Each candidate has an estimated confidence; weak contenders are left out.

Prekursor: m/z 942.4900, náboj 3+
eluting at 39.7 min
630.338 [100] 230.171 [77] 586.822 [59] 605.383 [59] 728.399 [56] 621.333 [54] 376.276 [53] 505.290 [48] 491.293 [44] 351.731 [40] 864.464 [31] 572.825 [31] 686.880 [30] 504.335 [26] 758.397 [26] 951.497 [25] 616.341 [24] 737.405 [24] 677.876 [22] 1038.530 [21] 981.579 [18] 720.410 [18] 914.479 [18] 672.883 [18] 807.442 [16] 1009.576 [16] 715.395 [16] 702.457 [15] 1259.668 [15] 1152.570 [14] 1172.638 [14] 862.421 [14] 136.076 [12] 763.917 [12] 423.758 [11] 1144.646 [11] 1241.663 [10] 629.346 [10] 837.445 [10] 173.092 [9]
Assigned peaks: 376.276: y1 +K[+229.1629]; 504.335: y2 +Q; 605.383: y3 +T; 720.410: y4 +D; 807.442: y5 +S; 864.464: y6 +G; 951.497: y7 +S; 1038.530: y8 +S; 1152.570: y9 +N; 702.457: b2 +[+229.1629]-K[+229.1629]D; 351.731: b2 2+; 423.758: b4 2+ +SG; 1009.576: b5 +Y; 505.290: b5 2+; 1172.638: b6 +Y; 586.822: b6 2+; 1259.668: b7 +S; 630.338: b7 2+; 686.880: b8 2+ +L; 737.405: b9 2+ +T; 837.445: b11 2+ +AE; 1241.663: b7-H2O; 621.333: b7-H2O 2+; 677.876: b8-H2O 2+; 728.399: b9-H2O 2+; 763.917: b10-H2O 2+; 981.579: a5; 1144.646: a6; 173.092: TA internal; 136.076: Y immonium; 230.171: cleaved tag
Peptide call: [+229.1629]-K[+229.1629]DSGYYSLTAENSSGSDTQK[+229.1629]
Confidence: 0.99
Other possibilities: n/a
PTMs: a TMT 6/10/11-plex tag on the N-terminus, a TMT 6/10/11-plex tag on K1 and a TMT 6/10/11-plex tag on K20 | Elemental formula: C112[13C]12H196N27[15N]3O44 | Calculated monoisotopic mass: 2824.4335 Da | Mass error: +5.2 ppm | Intensity explained: 82% | Bonds covered: 16 of 19 | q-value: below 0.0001 | From protein: Titin (Ttn, A2ASS6) | Species: Mus musculus | Observed mass: 2824.448 Da | Order not fixed by the main ion series: K1-D2, S3-G4, A10-E11

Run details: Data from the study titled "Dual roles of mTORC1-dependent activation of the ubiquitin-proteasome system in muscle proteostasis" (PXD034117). Organism(s): Mus musculus. The sample: material: skeletal muscle. The digest was prepared with trypsin. Data were collected on Q Exactive HF.